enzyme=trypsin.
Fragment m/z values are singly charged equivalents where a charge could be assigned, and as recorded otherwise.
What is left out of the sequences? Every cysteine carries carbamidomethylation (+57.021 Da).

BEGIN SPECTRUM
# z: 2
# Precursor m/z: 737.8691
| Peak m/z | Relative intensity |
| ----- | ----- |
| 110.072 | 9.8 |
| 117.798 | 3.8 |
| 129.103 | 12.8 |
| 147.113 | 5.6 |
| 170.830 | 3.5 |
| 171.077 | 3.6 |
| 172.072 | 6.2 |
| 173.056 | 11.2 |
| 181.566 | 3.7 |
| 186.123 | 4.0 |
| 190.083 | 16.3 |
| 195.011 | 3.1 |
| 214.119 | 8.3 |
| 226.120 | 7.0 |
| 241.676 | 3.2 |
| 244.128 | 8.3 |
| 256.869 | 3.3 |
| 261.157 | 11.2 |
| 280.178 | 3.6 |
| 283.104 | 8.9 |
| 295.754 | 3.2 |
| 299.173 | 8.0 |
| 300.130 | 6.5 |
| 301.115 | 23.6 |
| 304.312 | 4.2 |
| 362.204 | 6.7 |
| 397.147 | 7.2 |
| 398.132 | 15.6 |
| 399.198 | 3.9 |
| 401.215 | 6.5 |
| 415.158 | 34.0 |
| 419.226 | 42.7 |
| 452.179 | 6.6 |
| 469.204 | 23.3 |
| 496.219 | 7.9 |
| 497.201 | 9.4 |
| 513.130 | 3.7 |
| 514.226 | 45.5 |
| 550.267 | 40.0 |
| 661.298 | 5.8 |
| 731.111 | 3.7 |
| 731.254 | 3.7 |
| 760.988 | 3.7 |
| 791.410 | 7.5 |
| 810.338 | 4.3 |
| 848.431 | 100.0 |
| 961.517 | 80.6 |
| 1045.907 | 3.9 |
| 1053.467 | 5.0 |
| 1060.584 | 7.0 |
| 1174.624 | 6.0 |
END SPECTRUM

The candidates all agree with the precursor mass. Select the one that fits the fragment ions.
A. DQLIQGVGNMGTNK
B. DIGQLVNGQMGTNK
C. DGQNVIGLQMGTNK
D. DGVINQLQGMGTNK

Choice C (DGQNVIGLQMGTNK). How many b and y ions does each candidate match? 5 for A, 5 for B, 14 for C and 7 for D.

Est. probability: 0.99
Explained peaks: 147.11: y1, 261.16: y2, 362.20: y3, 419.23: y4, 550.27: y5, 791.41: y7, 848.43: y8, 961.52: y9, 1060.58: y10, 1174.62: y11, 173.06: b2, 301.12: b3, 415.16: b4, 514.23: b5, 129.10: y1-H2O, 244.13: y2-NH3, 401.22: y4-H2O, 661.30: y6-NH3, 283.10: b3-H2O, 397.15: b4-H2O, 398.13: b4-NH3, 496.22: b5-H2O, 497.20: b5-NH3, 186.12: internal NV-CO, 214.12: internal NV, 299.17: internal GLQ, 300.13: internal GQN, 399.20: internal GQNV